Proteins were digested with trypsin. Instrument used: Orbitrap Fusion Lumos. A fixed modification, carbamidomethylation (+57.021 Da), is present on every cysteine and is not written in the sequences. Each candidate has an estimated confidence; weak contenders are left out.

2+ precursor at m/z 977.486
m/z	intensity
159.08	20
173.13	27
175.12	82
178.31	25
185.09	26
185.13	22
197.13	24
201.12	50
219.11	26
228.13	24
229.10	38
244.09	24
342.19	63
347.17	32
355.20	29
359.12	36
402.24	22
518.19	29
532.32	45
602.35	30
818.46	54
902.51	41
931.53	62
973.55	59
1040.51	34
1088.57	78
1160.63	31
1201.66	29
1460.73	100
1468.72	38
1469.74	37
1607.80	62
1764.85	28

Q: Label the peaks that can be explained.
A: 175.12 y1, 402.24 y3, 602.35 y5, 902.51 y8, 973.55 y9, 1088.57 y10, 1201.66 y11, 1460.73 y14, 1607.80 y15, 219.11 b2, 347.17 b3, 173.13 internal-SL-CO, 201.12 internal-SL, 228.13 internal-LN

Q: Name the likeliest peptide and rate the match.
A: FAQFGSDLDAATQSLLNR [firm, 99%]